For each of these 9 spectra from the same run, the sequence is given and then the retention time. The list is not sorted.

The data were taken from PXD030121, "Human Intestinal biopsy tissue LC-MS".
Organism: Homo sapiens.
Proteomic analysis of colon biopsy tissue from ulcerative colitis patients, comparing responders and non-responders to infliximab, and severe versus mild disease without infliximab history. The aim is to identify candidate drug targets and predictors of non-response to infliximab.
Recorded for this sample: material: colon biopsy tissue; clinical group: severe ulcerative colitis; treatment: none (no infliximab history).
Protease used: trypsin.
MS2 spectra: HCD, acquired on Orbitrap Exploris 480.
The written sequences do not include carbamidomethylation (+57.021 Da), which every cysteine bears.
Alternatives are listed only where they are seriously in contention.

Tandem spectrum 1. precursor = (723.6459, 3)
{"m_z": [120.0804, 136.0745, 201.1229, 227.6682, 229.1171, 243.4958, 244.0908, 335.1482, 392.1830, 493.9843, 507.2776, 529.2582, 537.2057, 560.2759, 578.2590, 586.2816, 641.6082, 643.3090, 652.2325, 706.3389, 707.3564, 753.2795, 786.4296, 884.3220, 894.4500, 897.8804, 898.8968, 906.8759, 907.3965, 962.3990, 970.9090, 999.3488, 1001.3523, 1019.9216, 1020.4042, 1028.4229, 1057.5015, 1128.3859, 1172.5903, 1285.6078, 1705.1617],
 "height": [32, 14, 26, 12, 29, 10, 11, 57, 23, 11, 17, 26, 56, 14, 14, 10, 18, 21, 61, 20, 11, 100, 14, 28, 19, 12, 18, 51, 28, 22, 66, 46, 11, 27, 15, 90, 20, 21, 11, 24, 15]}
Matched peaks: imm. F = 120.0804; a2 = 201.1229; b2 = 229.1171; int. DQ = 244.0908; y2 = 335.1482; y4 = 537.2057; b11^2 = 643.3090; y5 = 652.2325; y6 = 753.2795; y7 = 884.3220; y15-H2O^2 = 897.8804; y15^2 = 906.8759; y16-NH3^2 = 962.3990; y16^2 = 970.9090; y8 = 999.3488; y17^2 = 1028.4229; y9 = 1128.3859; b11 = 1285.6078
Proposed sequence: IDQGNRPLFEDMTDSDCR
Est. probability: 99%
Not ruled out: none found
Recorded at 39.9 min

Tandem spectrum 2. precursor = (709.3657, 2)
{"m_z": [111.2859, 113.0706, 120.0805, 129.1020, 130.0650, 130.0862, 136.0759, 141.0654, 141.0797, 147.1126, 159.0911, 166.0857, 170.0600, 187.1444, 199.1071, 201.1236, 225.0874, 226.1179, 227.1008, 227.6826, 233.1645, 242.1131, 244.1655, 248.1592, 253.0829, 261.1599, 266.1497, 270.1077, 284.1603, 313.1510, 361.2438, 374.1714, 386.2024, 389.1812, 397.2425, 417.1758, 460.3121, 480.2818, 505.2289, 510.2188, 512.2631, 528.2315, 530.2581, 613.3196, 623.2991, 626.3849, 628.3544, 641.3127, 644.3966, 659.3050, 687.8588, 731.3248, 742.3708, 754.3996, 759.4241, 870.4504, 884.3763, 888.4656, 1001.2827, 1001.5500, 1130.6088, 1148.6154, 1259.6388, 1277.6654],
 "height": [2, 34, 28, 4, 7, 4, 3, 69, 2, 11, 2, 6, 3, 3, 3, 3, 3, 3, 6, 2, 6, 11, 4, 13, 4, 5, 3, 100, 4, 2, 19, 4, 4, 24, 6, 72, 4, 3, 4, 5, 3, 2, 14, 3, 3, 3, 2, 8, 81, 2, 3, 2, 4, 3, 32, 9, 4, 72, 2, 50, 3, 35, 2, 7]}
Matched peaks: a1 = 113.0706; imm. F = 120.0805; y1-H2O = 129.1020; y1-NH3 = 130.0862; b1 = 141.0654; y1 = 147.1126; int. FL-CO = 233.1645; a2 = 242.1131; y2 = 248.1592; int. FL = 261.1599; int. PSV-H2O = 266.1497; b2 = 270.1077; int. PSV = 284.1603; y3 = 361.2438; a3 = 389.1812; int. PSVL = 397.2425; b3 = 417.1758; y4 = 460.3121; int. FLED = 505.2289; b4 = 530.2581; y6-H2O = 626.3849; y6 = 644.3966; b5 = 659.3050; y7 = 759.4241; y8-H2O = 870.4504; y8 = 888.4656; y9 = 1001.5500; y10-H2O = 1130.6088; y10 = 1148.6154; y11-H2O = 1259.6388; y11 = 1277.6654
Proposed sequence: [+43.0058]-PEFLEDPSVLTK
Est. probability: 85%
Not ruled out: none found
Recorded at 78.4 min

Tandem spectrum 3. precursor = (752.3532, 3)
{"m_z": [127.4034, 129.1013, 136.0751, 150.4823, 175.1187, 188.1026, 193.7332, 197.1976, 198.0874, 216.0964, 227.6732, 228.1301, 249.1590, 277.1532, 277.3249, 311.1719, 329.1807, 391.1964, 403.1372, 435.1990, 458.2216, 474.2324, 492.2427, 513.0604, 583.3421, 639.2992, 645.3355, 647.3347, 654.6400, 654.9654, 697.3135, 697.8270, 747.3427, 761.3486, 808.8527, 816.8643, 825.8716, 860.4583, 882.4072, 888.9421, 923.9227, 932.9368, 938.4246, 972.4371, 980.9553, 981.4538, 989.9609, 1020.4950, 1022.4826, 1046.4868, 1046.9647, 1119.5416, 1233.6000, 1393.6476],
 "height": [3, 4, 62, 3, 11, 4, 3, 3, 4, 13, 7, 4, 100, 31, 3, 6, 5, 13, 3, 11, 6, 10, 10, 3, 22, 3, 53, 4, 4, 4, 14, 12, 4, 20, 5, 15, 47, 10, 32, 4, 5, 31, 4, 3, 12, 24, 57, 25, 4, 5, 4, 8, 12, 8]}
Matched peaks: imm. Y = 136.0751; y1 = 175.1187; int. NT-CO = 188.1026; int. NT-H2O = 198.0874; int. NT = 216.0964; a2 = 249.1590; b2 = 277.1532; int. INT-H2O = 311.1719; int. INT = 329.1807; b3 = 391.1964; int. QCN = 403.1372; y3 = 435.1990; int. NTLE = 458.2216; b4-H2O = 474.2324; b4 = 492.2427; y5 = 645.3355; y11^2 = 697.3135; y12^2 = 761.3486; y13-H2O^2 = 816.8643; y13^2 = 825.8716; y7 = 860.4583; y14^2 = 882.4072; y15-H2O^2 = 923.9227; y15^2 = 932.9368; y16-H2O^2 = 980.9553; y16-NH3^2 = 981.4538; y16^2 = 989.9609; y8 = 1020.4950; y17^2 = 1046.4868; y9 = 1119.5416; y10 = 1233.6000; y11 = 1393.6476
Proposed sequence: YINTLEQCNVCSKPIMER
Est. probability: 99%
Not ruled out: none found
Recorded at 37.6 min

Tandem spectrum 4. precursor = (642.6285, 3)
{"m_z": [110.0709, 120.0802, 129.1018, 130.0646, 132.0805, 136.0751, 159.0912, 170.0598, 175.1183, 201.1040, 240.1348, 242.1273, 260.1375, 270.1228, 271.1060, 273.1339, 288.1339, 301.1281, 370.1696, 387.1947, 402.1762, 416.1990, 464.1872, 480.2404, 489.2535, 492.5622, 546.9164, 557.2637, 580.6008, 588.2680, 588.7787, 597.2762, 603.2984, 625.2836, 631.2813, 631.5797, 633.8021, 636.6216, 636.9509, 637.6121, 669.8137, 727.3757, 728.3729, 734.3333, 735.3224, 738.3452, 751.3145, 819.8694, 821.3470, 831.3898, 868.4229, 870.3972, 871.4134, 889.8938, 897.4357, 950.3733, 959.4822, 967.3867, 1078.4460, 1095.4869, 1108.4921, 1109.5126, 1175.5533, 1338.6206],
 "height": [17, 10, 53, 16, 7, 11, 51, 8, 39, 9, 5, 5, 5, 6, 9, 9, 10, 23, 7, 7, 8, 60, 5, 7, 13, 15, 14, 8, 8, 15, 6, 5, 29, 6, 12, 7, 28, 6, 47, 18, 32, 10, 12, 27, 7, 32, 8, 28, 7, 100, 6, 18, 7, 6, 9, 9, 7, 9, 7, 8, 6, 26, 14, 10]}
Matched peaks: imm. H = 110.0709; imm. Y = 136.0751; imm. W = 159.0912; y1 = 175.1183; a2 = 260.1375; b2-H2O = 270.1228; int. YH-CO = 273.1339; b2 = 288.1339; int. YH = 301.1281; int. TYH = 402.1762; y6^2 = 416.1990; int. YHY = 464.1872; y7^2 = 480.2404; y3 = 489.2535; y11^3 = 492.5622; y12^3 = 546.9164; y13^3 = 580.6008; y4 = 603.2984; prec-H2O^3 = 636.6216; prec-NH3^3 = 636.9509; y10^2 = 669.8137; y5 = 734.3333; y11^2 = 738.3452; b5 = 751.3145; y12^2 = 819.8694; y6 = 831.3898; y13^2 = 870.3972; y7 = 959.4822; b7 = 967.3867; b8-NH3 = 1078.4460; b8 = 1095.4869; y9 = 1175.5533; y10 = 1338.6206
Proposed sequence: WTYHYSEKPMNWQR
Est. probability: 99%
Not ruled out: none found
Recorded at 31.1 min

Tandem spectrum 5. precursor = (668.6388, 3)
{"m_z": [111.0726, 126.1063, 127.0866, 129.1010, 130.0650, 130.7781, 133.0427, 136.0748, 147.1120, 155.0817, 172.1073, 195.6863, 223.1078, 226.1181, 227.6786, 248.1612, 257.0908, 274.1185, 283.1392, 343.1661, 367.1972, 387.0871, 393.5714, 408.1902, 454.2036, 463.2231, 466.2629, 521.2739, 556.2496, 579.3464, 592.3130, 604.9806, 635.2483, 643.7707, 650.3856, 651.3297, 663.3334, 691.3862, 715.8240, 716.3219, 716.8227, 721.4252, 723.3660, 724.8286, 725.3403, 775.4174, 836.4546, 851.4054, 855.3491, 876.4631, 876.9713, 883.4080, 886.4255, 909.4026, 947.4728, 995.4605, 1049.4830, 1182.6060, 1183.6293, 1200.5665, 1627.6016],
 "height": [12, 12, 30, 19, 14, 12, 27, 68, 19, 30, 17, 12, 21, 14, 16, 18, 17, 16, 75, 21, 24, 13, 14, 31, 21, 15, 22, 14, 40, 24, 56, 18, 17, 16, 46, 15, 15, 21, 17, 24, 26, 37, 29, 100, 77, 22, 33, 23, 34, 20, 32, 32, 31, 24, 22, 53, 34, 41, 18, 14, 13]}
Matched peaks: y1-H2O = 129.1010; imm. C(cam) = 133.0427; y1 = 147.1120; y2 = 248.1612; b2 = 274.1185; int. PGQ = 283.1392; y3 = 408.1902; int. PGNGQ = 454.2036; y4 = 521.2739; b5 = 556.2496; y5 = 592.3130; y6 = 691.3862; y14-H2O^2 = 715.8240; y14-NH3^2 = 716.3219; y14-NH3^2 M+1 = 716.8227; y14^2 = 724.8286; y7 = 851.4054; y18^2 = 909.4026; y9 = 995.4605
Proposed sequence: WSPGQPGNGQGSCVALCTK
Est. probability: 99%
Not ruled out: none found
Recorded at 33.8 min

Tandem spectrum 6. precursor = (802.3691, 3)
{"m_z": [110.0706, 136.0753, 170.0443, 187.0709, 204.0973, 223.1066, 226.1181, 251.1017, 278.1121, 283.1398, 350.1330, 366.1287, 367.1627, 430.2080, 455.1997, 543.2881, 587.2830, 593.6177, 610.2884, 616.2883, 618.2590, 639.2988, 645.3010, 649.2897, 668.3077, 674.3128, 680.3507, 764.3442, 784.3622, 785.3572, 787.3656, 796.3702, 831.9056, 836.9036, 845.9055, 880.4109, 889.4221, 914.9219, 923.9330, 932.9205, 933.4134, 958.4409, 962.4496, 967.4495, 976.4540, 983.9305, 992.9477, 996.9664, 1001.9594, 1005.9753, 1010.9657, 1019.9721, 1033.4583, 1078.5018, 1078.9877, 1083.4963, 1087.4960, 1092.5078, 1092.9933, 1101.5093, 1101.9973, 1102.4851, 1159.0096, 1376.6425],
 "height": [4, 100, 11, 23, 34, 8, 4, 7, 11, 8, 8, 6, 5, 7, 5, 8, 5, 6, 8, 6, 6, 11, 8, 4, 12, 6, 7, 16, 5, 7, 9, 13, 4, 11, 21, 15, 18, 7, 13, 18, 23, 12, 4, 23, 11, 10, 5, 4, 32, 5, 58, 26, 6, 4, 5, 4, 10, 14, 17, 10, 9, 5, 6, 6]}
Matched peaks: imm. H = 110.0706; imm. Y = 136.0753; y2-NH3 = 187.0709; y2 = 204.0973; int. SY-CO = 223.1066; int. SY = 251.1017; int. YN = 278.1121; b3 = 283.1398; y3-NH3 = 350.1330; y3 = 367.1627; b4 = 430.2080; b5 = 543.2881; b6 = 680.3507; b15-H2O^2 = 787.3656; b15^2 = 796.3702; b16-H2O^2 = 836.9036; b16^2 = 845.9055; b17-H2O^2 = 880.4109; b17^2 = 889.4221; b18-H2O^2 = 923.9330; b19-H2O^2 = 967.4495; b19^2 = 976.4540; b20-H2O^2 = 1010.9657; b20^2 = 1019.9721; b21-NH3^2 = 1092.9933; b21^2 = 1101.5093; b12 = 1376.6425
Proposed sequence: PGQFIHTNWTGHGGTVSSSSYNA
Est. probability: 99%
Not ruled out: none found
Recorded at 36.8 min

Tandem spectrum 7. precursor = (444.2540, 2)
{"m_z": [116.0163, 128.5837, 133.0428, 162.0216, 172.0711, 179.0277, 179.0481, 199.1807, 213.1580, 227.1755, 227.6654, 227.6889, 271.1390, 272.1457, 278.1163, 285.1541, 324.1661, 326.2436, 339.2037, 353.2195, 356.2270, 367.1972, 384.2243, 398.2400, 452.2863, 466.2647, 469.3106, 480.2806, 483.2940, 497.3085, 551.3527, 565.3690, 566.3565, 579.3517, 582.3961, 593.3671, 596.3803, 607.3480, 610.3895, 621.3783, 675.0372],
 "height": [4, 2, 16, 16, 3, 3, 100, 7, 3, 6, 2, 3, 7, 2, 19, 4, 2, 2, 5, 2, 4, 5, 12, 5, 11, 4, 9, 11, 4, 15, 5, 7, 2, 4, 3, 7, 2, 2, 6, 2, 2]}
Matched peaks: imm. C(cam) = 133.0428; int. GN = 172.0711; y1 = 179.0481; a2 = 199.1807; int. VL = 213.1580; b2 = 227.1755; int. GNV = 271.1390; y2 = 278.1163; int. LGN = 285.1541; int. LGNV = 384.2243; b4 = 398.2400; a5 = 469.3106; b5-NH3 = 480.2806; b5 = 497.3085; a6 = 582.3961; b6-NH3 = 593.3671; b6 = 610.3895
Proposed sequence: LLGNVLVC
Est. probability: 98%
Not ruled out: none found
Recorded at 63.2 min

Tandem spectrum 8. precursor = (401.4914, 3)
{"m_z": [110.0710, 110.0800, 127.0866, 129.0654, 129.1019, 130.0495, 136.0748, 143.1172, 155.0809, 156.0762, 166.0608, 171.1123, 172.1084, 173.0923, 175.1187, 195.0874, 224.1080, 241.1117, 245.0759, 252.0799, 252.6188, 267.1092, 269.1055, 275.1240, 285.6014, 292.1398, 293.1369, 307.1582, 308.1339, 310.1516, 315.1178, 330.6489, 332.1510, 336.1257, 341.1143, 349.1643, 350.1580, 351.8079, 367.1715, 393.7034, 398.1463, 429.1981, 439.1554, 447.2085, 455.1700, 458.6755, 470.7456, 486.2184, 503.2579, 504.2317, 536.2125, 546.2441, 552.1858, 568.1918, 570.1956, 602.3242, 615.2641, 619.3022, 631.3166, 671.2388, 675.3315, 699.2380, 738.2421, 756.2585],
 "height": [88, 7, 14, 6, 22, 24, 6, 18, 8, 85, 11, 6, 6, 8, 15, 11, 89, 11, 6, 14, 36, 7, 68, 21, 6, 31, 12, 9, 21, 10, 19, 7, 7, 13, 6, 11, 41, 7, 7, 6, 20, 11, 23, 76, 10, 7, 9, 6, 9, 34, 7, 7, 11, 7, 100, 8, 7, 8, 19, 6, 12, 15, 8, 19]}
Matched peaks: imm. H = 110.0710; int. GP-CO = 127.0866; int. GP = 155.0809; y1 = 156.0762; int. GH = 195.0874; y4^2 = 224.1080; a2 = 241.1117; int. DE = 245.0759; y5^2 = 252.6188; int. HE = 267.1092; b2 = 269.1055; y2-H2O = 275.1240; b5^2 = 285.6014; int. PGH = 292.1398; y2 = 293.1369; y6-H2O^2 = 308.1339; b6-H2O^2 = 341.1143; y3 = 350.1580; b3 = 398.1463; y4-H2O = 429.1981; int. HEGD = 439.1554; y4 = 447.2085; b4 = 455.1700; y9-H2O^2 = 458.6755; y5 = 504.2317; y10^2 = 536.2125; b5-H2O = 552.1858; b5 = 570.1956; y6-H2O = 615.2641; a6 = 671.2388; b6 = 699.2380; b7-H2O = 738.2421; b7 = 756.2585
Proposed sequence: MHEGDEGPGHH
Est. probability: 99%
Not ruled out: none found
Recorded at 5.1 min

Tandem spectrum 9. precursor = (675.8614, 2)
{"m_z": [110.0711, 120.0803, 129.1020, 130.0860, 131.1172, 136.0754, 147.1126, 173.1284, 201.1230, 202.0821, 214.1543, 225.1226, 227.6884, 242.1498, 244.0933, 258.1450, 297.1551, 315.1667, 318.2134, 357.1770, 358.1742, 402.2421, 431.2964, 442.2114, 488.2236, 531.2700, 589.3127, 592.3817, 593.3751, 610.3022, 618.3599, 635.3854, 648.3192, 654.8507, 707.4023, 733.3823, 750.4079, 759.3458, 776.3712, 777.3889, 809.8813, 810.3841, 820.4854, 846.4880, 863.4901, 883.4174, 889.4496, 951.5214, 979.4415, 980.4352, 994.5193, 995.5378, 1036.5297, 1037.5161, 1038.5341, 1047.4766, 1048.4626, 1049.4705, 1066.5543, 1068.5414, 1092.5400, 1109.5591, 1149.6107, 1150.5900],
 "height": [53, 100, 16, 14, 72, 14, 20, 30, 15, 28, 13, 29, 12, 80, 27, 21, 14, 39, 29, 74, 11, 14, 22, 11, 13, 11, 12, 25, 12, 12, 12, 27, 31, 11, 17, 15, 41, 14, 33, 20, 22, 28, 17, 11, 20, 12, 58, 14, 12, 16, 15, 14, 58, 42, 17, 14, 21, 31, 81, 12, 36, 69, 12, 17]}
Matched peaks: imm. F = 120.0803; y1-H2O = 129.1020; y1-NH3 = 130.0860; y1 = 147.1126; a2 = 214.1543; b2-NH3 = 225.1226; b2 = 242.1498; y2 = 318.2134; b3 = 357.1770; y3 = 431.2964; b4 = 488.2236; y10-H2O^2 = 610.3022; y5-NH3 = 618.3599; y5 = 635.3854; y6-NH3 = 733.3823; y6 = 750.4079; y7 = 863.4901; y8 = 994.5193; y9-NH3 = 1092.5400; y9 = 1109.5591
Proposed sequence: LQDMLDGFIK[+43.0058]K
Est. probability: 90%
Not ruled out: none found
Recorded at 65.7 min